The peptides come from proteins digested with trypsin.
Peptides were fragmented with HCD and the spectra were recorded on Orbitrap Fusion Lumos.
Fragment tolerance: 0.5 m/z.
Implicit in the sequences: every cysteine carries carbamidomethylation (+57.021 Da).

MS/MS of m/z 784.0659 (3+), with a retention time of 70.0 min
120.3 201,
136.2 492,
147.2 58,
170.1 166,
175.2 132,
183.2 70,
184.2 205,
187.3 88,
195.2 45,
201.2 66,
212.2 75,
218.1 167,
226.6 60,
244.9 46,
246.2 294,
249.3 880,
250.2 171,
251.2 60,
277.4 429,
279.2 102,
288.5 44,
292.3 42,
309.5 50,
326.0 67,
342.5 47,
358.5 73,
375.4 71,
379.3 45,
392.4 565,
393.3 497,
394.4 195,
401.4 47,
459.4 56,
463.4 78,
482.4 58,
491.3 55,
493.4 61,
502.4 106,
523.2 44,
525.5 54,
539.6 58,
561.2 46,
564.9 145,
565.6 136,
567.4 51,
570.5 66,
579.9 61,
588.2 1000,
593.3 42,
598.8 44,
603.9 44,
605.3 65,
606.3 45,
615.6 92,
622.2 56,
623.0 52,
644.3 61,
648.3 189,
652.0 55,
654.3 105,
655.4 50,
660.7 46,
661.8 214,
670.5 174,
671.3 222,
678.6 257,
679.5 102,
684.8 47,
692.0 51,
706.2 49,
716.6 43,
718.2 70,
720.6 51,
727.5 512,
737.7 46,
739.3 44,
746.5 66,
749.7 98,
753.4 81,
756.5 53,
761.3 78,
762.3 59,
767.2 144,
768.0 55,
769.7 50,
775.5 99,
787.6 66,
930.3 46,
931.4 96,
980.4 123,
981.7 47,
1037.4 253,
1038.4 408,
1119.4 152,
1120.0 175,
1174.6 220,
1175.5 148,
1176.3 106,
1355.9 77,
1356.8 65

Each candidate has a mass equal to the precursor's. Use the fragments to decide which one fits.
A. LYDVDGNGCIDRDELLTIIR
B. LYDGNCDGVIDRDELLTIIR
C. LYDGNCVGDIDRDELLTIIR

The answer is LYDVDGNGCIDRDELLTIIR, option A.

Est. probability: 99%
Ion assignments:
136.2  Imm-Y
175.2  y1
246.2  b4++
249.3  a2
277.4  b2
392.4  b3
401.4  y3
491.3  b4
502.4  y4
564.9  y9++
588.2  b5-H2O
615.6  y5
787.6  y13++
980.4  y17++
1037.4  y18++
1119.4  y19++